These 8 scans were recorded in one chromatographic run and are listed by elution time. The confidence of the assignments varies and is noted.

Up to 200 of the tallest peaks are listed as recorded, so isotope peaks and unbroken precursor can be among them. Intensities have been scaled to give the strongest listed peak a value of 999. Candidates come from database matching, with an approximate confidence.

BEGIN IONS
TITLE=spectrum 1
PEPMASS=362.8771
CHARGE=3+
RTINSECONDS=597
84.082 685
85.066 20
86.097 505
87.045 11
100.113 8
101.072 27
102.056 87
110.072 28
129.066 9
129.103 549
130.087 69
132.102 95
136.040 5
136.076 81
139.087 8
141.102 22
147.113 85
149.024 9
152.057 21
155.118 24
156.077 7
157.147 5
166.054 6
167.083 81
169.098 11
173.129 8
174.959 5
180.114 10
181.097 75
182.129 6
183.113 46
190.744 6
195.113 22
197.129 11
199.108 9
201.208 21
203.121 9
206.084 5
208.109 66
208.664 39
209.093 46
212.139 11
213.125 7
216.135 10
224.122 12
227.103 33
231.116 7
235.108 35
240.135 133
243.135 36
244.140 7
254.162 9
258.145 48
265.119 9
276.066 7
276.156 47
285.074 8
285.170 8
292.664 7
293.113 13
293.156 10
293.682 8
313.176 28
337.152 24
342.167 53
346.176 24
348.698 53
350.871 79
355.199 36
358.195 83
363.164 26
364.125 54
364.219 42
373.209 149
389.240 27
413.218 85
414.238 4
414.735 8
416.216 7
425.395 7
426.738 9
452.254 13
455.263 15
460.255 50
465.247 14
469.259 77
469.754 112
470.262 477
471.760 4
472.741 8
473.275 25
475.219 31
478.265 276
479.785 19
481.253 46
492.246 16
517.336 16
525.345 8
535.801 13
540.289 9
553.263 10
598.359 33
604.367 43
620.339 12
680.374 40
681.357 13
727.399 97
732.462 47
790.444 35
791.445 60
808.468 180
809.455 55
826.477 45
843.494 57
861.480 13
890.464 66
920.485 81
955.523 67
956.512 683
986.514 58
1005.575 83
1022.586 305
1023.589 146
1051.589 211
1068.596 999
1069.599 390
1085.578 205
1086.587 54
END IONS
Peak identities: 84.082: immonium K-NH3; 86.097: immonium L/I; 478.265: b(8)++; 808.468: b(7)-H2O+; 469.754: b(8)-NH3++; 132.102: y(1)+; 102.056: immonium E; 469.259: b(8)-H2O++; 955.523: b(8)+; 208.109: b(2)-H2O+; 843.494: y(7)-H2O+; 809.455: b(7)-NH3+; 732.462: y(6)+; 209.093: b(2)-NH3+; 826.477: b(7)+; 604.367: y(5)+; 680.374: b(6)-H2O+; 243.135: y(2)-H2O+; 355.199: int(PEK); 101.072: a(1)+; 389.240: y(3)+; 473.275: int(EKSK); 337.152: b(3)-H2O+; 479.785: y(8)++; 517.336: y(4)+; 465.247: b(4)-H2O+; 681.357: b(6)-NH3+; 553.263: b(5)-NH3+; 293.682: y(5)-H2O++; 244.140: y(2)-H2O+ isotope
Proposed peptide: QPEKSKKEL - near certain, 99%
Theoretical neutral mass: 1085.6081 Da

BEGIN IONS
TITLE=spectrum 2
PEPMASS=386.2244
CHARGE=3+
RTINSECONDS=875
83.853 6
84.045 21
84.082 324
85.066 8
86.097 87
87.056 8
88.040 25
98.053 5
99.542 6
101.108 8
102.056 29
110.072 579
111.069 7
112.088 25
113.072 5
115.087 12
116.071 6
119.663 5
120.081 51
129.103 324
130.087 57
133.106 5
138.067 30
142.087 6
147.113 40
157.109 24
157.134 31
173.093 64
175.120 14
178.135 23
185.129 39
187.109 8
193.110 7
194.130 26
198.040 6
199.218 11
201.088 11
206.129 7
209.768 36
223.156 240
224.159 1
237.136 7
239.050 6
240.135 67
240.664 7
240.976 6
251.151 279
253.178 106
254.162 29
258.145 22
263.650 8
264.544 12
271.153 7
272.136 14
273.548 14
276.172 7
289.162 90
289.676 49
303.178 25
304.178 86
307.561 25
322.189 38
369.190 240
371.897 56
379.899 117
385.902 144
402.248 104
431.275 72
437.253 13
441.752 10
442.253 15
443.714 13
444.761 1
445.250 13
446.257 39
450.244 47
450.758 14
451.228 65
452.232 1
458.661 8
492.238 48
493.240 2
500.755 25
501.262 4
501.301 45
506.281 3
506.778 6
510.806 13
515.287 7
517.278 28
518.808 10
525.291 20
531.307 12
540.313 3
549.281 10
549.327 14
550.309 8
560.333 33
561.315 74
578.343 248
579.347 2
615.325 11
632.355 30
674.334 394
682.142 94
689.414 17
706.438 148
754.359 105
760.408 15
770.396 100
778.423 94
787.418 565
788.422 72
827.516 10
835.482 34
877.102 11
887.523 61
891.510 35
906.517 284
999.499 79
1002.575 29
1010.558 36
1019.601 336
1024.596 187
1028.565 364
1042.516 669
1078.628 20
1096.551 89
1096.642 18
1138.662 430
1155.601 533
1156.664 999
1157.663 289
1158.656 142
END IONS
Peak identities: 1156.664: p+; 110.072: immonium H; 1019.601: y(8)+; 84.082: immonium K-NH3; 129.103: y(1)-H2O+; 1157.663: p+ isotope; 906.517: y(7)+; 251.151: b(2)+; 578.343: y(4)+; 223.156: a(2)+; 706.438: y(5)+; 86.097: immonium L/I; 304.178: b(3)-H2O+; 561.315: b(5)-H2O+; 431.275: y(3)+; 451.228: b(4)+; 130.087: y(1)-NH3+; 120.081: immonium F; 289.676: y(4)++; 501.301: y(8)-H2O++; 147.113: y(1)+; 322.189: b(3)+; 1010.558: b(8)+; 835.482: y(6)+; 560.333: y(4)-H2O+; 102.056: immonium E; 1002.575: y(8)-NH3+; 112.088: immonium R-NH3; 258.145: y(2)-NH3+; 84.045: immonium E-H2O; 689.414: y(5)-NH3+; 445.250: y(7)-NH3++; 441.752: b(7)++; 101.108: immonium K; 579.347: y(4)+ isotope; 452.232: b(4)+ isotope; 224.159: a(2)+ isotope; 444.761: y(7)-H2O++
Proposed peptide: HLAEKFRQK - near certain, 99%
Theoretical neutral mass: 1155.6513 Da
Probably co-isolated: RPDNRDNRL [z=3] - 254.162: b(2)+; 369.190: b(3)+; 402.248: y(3)+; 517.278: y(4)+; 754.359: b(6)+; 787.418: y(6)+; 999.499: y(8)+

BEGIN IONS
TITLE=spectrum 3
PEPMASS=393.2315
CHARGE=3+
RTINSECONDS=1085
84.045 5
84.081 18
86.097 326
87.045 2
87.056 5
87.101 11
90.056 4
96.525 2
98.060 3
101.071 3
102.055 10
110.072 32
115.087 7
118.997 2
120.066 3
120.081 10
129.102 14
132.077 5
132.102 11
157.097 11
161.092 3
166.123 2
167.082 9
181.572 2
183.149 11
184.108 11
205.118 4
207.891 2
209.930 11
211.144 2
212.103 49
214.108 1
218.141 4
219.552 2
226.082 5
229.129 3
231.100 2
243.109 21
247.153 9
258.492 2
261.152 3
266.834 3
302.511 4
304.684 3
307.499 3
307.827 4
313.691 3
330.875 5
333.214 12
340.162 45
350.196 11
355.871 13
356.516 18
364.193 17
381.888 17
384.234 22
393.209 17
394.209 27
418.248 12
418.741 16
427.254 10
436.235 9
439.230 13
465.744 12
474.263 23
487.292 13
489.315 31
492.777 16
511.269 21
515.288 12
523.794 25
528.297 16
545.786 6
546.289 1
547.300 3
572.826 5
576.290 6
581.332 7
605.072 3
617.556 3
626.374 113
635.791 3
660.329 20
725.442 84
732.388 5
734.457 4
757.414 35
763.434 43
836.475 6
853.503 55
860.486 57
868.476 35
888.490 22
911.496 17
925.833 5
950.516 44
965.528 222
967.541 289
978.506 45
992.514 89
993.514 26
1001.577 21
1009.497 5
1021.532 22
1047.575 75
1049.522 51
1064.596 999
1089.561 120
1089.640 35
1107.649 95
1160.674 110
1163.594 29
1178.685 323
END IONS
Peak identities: 1064.596: y(9)+; 86.097: immonium L/I; 967.541: y(8)+; 626.374: y(5)+; 725.442: y(6)+; 1047.575: y(9)-NH3+; 853.503: y(7)+; 212.103: int(PN); 340.162: int(PNQ); 950.516: y(8)-NH3+; 110.072: immonium H; 489.315: y(4)+; 523.794: y(9)-H2O++; 243.109: int(NQ); 84.081: immonium K-NH3; 418.741: y(7)-NH3++; 487.292: b(8)++; 439.230: int(PNQV); 418.248: y(7)-H2O++; 333.214: y(3)+; 87.101: immonium L/I isotope; 183.149: a(2)+; 184.108: int(PN-CO); 427.254: y(7)++; 836.475: y(7)-NH3+; 576.290: int(PNQVH); 732.388: int(PNQVHR); 84.045: immonium Q-NH3; 87.056: immonium N; 205.118: y(2)+; 101.071: immonium Q; 304.684: y(5)-H2O++; 313.691: y(5)++; 211.144: b(2)+
Proposed peptide: LPNQVHRKSV - near certain, 99%
Theoretical neutral mass: 1176.6727 Da

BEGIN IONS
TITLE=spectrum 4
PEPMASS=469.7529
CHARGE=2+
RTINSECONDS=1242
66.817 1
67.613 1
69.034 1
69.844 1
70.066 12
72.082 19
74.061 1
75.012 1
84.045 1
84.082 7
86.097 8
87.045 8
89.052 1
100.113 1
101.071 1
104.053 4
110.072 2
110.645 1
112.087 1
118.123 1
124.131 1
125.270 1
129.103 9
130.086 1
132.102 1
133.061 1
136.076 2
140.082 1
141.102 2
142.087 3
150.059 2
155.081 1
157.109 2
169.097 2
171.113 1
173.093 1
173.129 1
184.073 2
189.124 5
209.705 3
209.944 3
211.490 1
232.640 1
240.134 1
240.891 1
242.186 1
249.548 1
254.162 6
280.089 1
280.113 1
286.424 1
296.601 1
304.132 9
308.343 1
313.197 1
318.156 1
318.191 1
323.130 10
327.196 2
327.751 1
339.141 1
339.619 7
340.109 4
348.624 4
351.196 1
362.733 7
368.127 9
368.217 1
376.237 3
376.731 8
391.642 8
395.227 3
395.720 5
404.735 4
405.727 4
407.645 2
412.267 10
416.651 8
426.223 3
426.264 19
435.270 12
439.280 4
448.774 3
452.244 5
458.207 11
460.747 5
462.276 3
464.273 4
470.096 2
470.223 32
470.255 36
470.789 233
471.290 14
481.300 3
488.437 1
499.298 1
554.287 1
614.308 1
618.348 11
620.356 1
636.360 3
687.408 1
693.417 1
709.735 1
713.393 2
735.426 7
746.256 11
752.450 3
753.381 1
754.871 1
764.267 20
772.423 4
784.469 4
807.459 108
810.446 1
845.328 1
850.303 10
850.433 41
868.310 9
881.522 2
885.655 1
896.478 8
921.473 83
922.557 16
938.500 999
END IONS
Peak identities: 938.500: p+; 850.433: y(8)-NH3+; 70.066: immonium P; 618.348: b(6)-NH3+; 458.207: y(5)+; 304.132: y(3)+; 460.747: p-H2O++; 772.423: b(8)-NH3+; 464.273: b(4)-NH3+; 104.053: immonium M; 395.227: b(8)++; 481.300: b(4)+; 141.102: a(2)+; 169.097: b(2)+; 150.059: y(1)+; 614.308: y(6)+; 318.191: b(6)++; 753.381: y(7)-NH3+; 112.087: immonium R-NH3; 232.640: b(4)-NH3++
Proposed peptide: APRRPGPGM - toss-up, 60%

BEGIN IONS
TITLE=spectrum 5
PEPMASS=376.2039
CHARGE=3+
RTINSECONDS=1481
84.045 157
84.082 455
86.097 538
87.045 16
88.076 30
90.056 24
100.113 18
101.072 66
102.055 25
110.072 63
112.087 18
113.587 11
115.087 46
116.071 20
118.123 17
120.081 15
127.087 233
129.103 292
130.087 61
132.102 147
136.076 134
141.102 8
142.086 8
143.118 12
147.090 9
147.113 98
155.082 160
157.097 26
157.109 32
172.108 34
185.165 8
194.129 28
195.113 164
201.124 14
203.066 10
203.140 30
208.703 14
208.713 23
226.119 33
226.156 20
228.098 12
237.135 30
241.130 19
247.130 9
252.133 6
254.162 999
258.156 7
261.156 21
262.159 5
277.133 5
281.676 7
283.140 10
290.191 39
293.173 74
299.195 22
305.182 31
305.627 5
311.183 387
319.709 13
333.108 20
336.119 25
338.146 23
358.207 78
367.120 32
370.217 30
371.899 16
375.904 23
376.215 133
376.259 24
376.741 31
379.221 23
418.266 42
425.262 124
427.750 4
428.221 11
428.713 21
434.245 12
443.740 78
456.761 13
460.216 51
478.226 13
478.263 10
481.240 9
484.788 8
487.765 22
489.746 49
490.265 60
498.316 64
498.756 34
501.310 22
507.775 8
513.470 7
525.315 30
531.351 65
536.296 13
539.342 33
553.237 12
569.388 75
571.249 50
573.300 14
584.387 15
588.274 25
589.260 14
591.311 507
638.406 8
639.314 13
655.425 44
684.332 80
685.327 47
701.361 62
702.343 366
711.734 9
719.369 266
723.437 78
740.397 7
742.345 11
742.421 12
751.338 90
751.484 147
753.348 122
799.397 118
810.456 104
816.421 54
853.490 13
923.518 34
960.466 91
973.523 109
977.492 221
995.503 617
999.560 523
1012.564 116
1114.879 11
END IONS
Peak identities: 254.162: b(2)+; 995.503: b(9)+; 86.097: immonium L/I; 591.311: y(5)+; 311.183: b(3)+; 702.343: y(6)-NH3+; 719.369: y(6)+; 127.087: int(PG-CO); 977.492: b(9)-H2O+; 155.082: int(PG); 84.045: immonium Q-NH3; 132.102: y(1)+; 799.397: y(7)-NH3+; 293.173: b(3)-H2O+; 101.072: immonium Q; 701.361: y(6)-H2O+; 490.265: y(4)+; 816.421: y(7)+; 460.216: int(TRSD); 489.746: b(9)-NH3++; 685.327: int(PQTRSD); 226.119: int(PQ); 237.135: b(2)-NH3+; 428.713: y(8)-NH3++; 112.087: immonium R-NH3; 573.300: y(5)-H2O+; 536.296: b(5)+; 428.221: y(8)-H2O++; 203.066: int(SD); 283.140: int(GPQ); 481.240: int(PGPQT); 147.090: b(3)-H2O++; 247.130: y(2)+; 258.156: int(TR); 252.133: int(PGP)
Proposed peptide: RPGPQTRSDL - near certain, 99%
Theoretical neutral mass: 1125.5891 Da
Probably co-isolated: RVNKVIIGTK [z=3] - 147.113: y(1)+; 305.182: y(3)+; 370.217: b(3)+; 418.266: y(4)+; 498.316: b(4)+; 531.351: y(5)+

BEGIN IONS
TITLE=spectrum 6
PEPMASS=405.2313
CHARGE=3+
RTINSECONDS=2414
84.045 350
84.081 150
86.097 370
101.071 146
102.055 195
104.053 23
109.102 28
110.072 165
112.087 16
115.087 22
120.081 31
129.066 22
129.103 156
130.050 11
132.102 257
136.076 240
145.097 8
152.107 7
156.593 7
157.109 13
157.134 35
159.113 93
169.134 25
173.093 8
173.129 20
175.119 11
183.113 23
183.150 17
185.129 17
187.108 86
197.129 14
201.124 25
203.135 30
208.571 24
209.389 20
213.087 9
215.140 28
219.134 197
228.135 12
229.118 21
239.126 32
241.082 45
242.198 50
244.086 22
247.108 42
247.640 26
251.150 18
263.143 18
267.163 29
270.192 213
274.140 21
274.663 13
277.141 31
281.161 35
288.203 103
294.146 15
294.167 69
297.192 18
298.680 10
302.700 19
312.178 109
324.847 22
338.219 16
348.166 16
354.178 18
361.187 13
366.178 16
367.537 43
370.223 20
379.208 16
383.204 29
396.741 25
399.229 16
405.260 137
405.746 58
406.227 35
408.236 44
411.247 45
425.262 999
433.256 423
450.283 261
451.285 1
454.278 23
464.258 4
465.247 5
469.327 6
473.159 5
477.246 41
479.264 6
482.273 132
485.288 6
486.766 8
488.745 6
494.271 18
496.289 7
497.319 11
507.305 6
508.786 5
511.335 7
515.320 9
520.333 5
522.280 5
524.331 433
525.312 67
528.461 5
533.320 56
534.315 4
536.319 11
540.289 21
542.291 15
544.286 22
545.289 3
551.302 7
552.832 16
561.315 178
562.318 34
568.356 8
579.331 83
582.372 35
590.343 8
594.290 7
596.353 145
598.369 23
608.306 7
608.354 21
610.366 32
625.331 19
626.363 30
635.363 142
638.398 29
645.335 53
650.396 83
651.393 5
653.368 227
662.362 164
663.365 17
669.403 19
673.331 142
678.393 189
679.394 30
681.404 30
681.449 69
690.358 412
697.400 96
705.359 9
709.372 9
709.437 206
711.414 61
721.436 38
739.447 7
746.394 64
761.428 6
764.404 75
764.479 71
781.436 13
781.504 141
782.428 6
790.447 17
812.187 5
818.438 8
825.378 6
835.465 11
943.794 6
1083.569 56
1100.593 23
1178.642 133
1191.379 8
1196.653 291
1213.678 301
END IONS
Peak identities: 425.262: y(3)+; 524.331: y(4)+; 433.256: b(3)+; 690.358: b(5)+; 86.097: immonium L/I; 84.045: immonium E-H2O; 1213.678: p+; 132.102: y(1)+; 136.076: immonium Y; 653.368: y(5)+; 270.192: b(2)+; 102.055: immonium E; 561.315: b(4)+; 110.072: immonium H; 662.362: a(5)+; 101.071: immonium Q; 635.363: y(5)-H2O+; 673.331: b(5)-NH3+; 288.203: y(2)+; 764.404: y(6)-NH3+; 294.167: int(HR); 533.320: a(4)+; 242.198: a(2)+; 408.236: y(3)-NH3+; 281.161: b(4)++; 562.318: b(4)+ isotope; 201.124: int(EV-CO); 544.286: b(4)-NH3+; 229.118: int(EV); 663.365: a(5)+ isotope; 366.178: int(EVH); 112.087: immonium R-NH3; 348.166: int(EVH-H2O); 399.229: p-H2O+++; 781.436: y(6)+; 507.305: y(4)-NH3+; 522.280: int(EVHR); 545.289: b(4)-NH3+ isotope
Proposed peptide: RLYQEVHRL - near certain, 99%
Theoretical neutral mass: 1212.6727 Da

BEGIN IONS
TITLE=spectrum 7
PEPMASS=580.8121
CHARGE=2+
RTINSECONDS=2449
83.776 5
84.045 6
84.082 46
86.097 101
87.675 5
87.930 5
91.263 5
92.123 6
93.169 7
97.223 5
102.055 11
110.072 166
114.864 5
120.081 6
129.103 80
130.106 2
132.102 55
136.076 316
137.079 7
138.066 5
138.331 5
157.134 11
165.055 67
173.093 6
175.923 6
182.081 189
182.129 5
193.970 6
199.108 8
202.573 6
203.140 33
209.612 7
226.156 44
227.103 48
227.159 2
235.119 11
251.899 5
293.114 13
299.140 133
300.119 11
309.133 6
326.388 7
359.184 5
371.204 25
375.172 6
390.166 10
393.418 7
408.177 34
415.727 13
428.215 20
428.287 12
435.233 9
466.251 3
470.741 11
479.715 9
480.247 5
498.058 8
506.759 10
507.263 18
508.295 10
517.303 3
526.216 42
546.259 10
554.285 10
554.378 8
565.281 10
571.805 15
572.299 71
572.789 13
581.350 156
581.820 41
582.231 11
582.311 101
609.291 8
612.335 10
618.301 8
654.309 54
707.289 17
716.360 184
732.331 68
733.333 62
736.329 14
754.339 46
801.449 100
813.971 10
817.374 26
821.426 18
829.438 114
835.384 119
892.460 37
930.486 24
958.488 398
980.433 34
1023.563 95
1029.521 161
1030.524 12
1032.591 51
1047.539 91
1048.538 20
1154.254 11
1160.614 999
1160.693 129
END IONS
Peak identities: 1160.614: p+; 958.488: b(8)+; 716.360: b(6)+; 110.072: immonium H; 1029.521: b(9)+; 829.438: b(7)+; 86.097: immonium L/I; 801.449: a(7)+; 1023.563: y(9)+; 572.299: p-NH3++; 132.102: y(1)+; 203.140: y(2)+; 930.486: a(8)+; 428.215: int(NIEA); 571.805: p-H2O++; 1030.524: b(9)+ isotope; 235.119: b(2)+; 470.741: b(8)-H2O++; 102.055: immonium E; 84.045: immonium E-H2O
Proposed peptide: HPRPNNIEAI - near certain, 98%
Theoretical neutral mass: 1159.6098 Da

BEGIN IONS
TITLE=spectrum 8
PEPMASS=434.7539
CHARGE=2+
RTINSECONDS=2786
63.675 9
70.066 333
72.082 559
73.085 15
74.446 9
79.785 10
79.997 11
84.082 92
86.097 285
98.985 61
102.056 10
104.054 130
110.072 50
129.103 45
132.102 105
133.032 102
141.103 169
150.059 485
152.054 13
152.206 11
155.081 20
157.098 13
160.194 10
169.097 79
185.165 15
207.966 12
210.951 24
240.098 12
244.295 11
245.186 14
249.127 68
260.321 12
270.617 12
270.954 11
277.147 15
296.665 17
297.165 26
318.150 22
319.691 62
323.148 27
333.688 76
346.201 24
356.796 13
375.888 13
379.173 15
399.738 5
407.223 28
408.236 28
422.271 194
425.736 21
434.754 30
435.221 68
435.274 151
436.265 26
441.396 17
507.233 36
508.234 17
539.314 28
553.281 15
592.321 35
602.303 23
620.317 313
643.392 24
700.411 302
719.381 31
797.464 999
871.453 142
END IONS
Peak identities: 797.464: y(9)+; 70.066: immonium P; 700.411: y(8)+; 86.097: immonium L/I; 141.103: a(2)+; 132.102: y(1)+; 169.097: b(2)+; 434.754: p++; 643.392: y(7)+; 155.081: int(PG); 553.281: b(7)+; 277.147: b(7)++; 245.186: y(2)+
Proposed peptide: APGGGRGALL - near certain, 99%
Theoretical neutral mass: 867.4926 Da
Probably co-isolated: SPHGGALVM [z=2] - 150.059: y(1)+; 249.127: y(2)+; 379.173: b(4)+; 507.233: b(6)+; 620.317: b(7)+; 719.381: b(8)+

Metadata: Origin (species): Homo sapiens. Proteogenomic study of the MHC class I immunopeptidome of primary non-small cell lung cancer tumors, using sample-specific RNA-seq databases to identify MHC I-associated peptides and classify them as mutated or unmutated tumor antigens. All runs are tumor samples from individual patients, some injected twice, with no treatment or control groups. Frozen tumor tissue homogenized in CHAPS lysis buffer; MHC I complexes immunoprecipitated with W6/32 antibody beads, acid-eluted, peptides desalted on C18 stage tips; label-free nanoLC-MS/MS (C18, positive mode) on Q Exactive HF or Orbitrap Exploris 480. The spectra come from peptides that were not subjected to protease digestion.